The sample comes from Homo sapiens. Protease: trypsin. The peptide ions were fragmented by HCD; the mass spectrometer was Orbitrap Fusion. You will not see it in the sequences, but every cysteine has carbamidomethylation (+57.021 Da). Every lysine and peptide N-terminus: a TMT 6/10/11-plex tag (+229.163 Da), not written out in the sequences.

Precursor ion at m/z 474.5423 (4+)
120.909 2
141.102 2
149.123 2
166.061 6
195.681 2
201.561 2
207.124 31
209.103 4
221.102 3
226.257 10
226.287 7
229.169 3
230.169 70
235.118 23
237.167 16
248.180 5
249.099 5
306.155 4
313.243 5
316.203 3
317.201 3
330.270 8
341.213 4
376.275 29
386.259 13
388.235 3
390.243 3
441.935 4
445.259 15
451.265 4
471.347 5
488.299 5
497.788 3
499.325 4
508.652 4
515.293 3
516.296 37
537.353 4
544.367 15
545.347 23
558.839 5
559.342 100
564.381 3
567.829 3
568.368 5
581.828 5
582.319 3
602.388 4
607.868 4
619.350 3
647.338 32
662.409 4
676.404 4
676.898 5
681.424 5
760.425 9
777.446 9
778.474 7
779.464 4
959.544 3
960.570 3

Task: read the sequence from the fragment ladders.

The precursor at m/z 474.5423, charge 4+, has a neutral mass of 1894.140 Da.

Starting from water plus a proton (19.018), the y series reads from the C-terminus:
y1 376.275: +357.257 = K(+229.16)
y3 544.367: +168.092 = maybe A + P; order not shown
y4 681.424: +137.057 = H
y5 778.474: +97.050 = P
From the last y ion up to MH+: 1116.67 = a gap, not read here

b series, read from the N-terminus, beginning at a proton (1.007):
b1 317.201: +316.194 = S with the terminal +229.16
b2 388.235: +71.034 = A
b3 445.259: +57.024 = G
b4 516.296: +71.037 = A
b5 647.338: +131.042 = M
b6 760.425: +113.087 = L/I

Given the precursor mass, the b ion at 760.425 and the y ion at 778.474 break bonds that are 357.26 apart: K(+229.16)

What the steps support is SAGAMLKPH<168.092>K; they leave the rest open. L is written for L/I.

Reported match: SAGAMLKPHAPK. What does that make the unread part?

168.092 Da is AP, whose residues add up to 168.090.
Calculated mass 1894.143 Da; observed 1894.140 Da.

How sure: very high
What each peak is:
207.124,internal PH-CO
209.103,internal HA
230.169,cleaved tag
235.118,internal PH
237.167,y2 2+
306.155,internal PHA
317.201,b1
341.213,y4 2+
376.275,y1
388.235,b2
445.259,b3
451.265,b9 3+
471.347,internal LK
488.299,a4
516.296,b4
544.367,y3
559.342,b7 2+
568.368,y6 2+
602.388,internal MLK
607.868,b8 2+
647.338,b5
676.404,b9 2+
681.424,y4
760.425,b6
778.474,y5